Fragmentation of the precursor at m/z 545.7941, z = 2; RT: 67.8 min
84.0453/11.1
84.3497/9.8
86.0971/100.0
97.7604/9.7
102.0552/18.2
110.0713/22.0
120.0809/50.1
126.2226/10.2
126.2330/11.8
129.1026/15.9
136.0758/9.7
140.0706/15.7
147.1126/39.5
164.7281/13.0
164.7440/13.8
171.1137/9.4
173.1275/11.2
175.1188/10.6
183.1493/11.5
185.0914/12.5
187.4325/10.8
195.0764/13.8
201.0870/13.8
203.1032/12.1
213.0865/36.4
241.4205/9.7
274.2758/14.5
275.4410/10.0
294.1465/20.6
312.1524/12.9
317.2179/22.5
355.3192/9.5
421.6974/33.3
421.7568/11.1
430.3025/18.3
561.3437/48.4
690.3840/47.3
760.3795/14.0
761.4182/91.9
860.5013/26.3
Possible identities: {"ETVAEMLGLK": "confident"}
Calculated monoisotopic mass: 1089.5740 Da; Intensity explained: 56%; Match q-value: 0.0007; From protein: Translin (trsn, Q7JVK6); Protein positions: 118-127
Fragment annotation: 84.0453 = imm. E-H2O, 86.0971 = imm. L/I, 102.0552 = a1, 129.1026 = y1-H2O, 147.1126 = y1, 171.1137 = internal VA, 201.0870 = internal AE, 203.1032 = a2, 213.0865 = b2-H2O, 312.1524 = b3-H2O, 317.2179 = y3, 430.3025 = y4, 561.3437 = y5, 690.3840 = y6, 761.4182 = y7

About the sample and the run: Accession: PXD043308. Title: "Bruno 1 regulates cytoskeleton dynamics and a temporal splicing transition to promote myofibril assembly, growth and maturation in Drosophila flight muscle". organism=Drosophila melanogaster. Sample conditions: material: flight muscle. Enzymatic digestion was performed using trypsin. Acquisition details: instrument Q Exactive HF, fragmentation HCD.